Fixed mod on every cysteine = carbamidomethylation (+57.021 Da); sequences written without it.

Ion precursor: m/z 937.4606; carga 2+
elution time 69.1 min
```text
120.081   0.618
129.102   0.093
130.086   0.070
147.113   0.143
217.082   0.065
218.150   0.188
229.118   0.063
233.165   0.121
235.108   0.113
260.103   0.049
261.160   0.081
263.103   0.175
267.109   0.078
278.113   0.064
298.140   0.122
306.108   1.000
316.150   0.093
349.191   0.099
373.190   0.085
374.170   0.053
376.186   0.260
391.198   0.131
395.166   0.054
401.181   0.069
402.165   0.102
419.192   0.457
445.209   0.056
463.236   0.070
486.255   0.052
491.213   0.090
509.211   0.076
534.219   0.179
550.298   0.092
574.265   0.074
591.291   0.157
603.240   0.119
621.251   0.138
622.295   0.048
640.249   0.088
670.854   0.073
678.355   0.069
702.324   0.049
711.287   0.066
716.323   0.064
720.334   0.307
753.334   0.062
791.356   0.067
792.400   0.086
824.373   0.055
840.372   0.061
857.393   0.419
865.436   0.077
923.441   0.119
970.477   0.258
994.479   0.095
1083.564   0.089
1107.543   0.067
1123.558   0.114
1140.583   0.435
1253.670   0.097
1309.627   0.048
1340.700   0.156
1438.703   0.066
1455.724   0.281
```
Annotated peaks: 147.113: y1 +K; 218.150: y2 +A; 349.191: y3 +M; 463.236: y4 +N; 591.291: y5 +Q; 720.334: y6 +E; 857.393: y7 +H; 970.477: y8 +L; 1083.564: y9 +L; 1140.583: y10 +G; 1253.670: y11 +L; 1340.700: y12 +S; 670.854: y12++; 1455.724: y13 +D; 306.108: b2 +[+43.0058]-DF; 419.192: b3 +I; 534.219: b4 +D; 621.251: b5 +S; 791.356: b7 +LG; 129.102: y1-H2O; 130.086: y1-NH3; 574.265: y5-NH3; 702.324: y6-H2O; 840.372: y7-NH3; 1123.558: y10-NH3; 1438.703: y13-NH3; 401.181: b3-H2O; 603.240: b5-H2O; 716.323: b6-H2O; 278.113: a2; 391.198: a3; 229.118: int ID; 233.165: int FI-CO; 261.160: int FI; 267.109: int HE; 298.140: int IDS-H2O; 316.150: int IDS; 376.186: int FID; 395.166: int HEQ; 509.211: int HEQN; 120.081: imm(F)
Interpretation: [+43.0058]-DFIDSLGLLHEQNMAK
Estimated confidence: 0.99
Mods: carbamylation on the N-terminus; Elemental formula: C81H128N22O27S; Monoisotopic mass: 1872.9040 Da; Error: +1.4 ppm; Explained intensity: 80%; Source protein: Eukaryotic translation initiation factor 3 subunit M (EIF3M, Q7L2H7); Order taken from the database: D1-F2

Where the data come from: Species sampled: Homo sapiens. Protein cleavage by trypsin. Fragmentation type: HCD.